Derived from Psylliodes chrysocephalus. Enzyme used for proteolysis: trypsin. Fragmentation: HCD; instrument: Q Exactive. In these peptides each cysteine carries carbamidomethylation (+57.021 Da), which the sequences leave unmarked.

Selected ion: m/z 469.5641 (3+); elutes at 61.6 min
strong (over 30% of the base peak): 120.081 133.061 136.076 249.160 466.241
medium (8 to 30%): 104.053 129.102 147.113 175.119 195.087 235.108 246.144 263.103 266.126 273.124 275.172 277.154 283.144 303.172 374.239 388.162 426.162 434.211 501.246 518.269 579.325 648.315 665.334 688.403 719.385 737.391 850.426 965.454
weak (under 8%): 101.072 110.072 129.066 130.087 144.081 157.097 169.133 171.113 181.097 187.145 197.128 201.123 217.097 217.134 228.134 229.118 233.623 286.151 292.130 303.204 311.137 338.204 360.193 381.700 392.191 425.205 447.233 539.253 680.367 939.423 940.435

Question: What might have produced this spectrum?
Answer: LYFDMGTLYQR
Estimated confidence: firm, 99%
Other candidates: none in contention

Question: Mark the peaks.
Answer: 101.072 [imm Q]; 104.053 [imm M]; 120.081 [imm F]; 136.076 [imm Y]; 175.119 [y1]; 233.623 [y3++]; 235.108 [int. FD-CO]; 249.160 [a2]; 263.103 [int. FD]; 277.154 [b2]; 283.144 [int. YF-CO]; 286.151 [y2-NH3]; 292.130 [int. YQ]; 303.172 [y2]; 311.137 [int. YF]; 360.193 [y6-H2O++]; 426.162 [int. YFD]; 466.241 [y3]; 539.253 [b4]; 579.325 [y4]; 680.367 [y5]; 719.385 [y6-H2O]; 737.391 [y6]; 850.426 [y7-H2O]; 965.454 [y8-H2O]

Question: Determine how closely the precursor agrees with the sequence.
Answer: Error +0.3 ppm vs. calculated m/z 469.5640.

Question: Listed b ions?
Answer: b2 and b4.

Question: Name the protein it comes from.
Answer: GST N-terminal domain-containing protein (PSYICH_LOCUS7967, A0A9P0CZ38), residues 100 to 110.